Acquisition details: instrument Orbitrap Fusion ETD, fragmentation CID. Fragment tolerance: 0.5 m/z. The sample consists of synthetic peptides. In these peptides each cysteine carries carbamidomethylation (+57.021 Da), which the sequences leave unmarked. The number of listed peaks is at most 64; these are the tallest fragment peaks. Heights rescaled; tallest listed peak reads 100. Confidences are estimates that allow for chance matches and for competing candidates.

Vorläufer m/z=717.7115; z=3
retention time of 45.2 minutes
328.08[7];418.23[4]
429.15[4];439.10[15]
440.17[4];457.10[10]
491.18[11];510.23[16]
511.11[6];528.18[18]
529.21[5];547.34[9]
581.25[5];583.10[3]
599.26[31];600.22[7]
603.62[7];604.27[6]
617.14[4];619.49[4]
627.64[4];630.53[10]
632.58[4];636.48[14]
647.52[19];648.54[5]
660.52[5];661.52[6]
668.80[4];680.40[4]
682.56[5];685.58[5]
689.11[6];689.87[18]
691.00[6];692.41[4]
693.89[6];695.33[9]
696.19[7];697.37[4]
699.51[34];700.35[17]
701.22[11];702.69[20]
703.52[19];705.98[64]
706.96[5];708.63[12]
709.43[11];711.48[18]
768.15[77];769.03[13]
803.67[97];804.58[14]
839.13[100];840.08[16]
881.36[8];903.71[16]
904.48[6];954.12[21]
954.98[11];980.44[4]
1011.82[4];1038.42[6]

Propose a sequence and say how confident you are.
EDTEAAIQSILYKENSVIK (0.99)

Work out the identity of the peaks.
328.08 [b3-H2O+], 457.10 [b4-H2O+], 528.18 [b5-H2O+], 529.21 [b5-H2O+ isotope], 547.34 [y9++], 599.26 [b6-H2O+], 600.22 [b6-H2O+ isotope], 617.14 [b6+], 636.48 [y17+++], 647.52 [y11++], 711.48 [y12++], 768.15 [y13++], 803.67 [y14++], 839.13 [y15++], 903.71 [y16++], 954.12 [y17++], 980.44 [y8+], 1011.82 [y18++]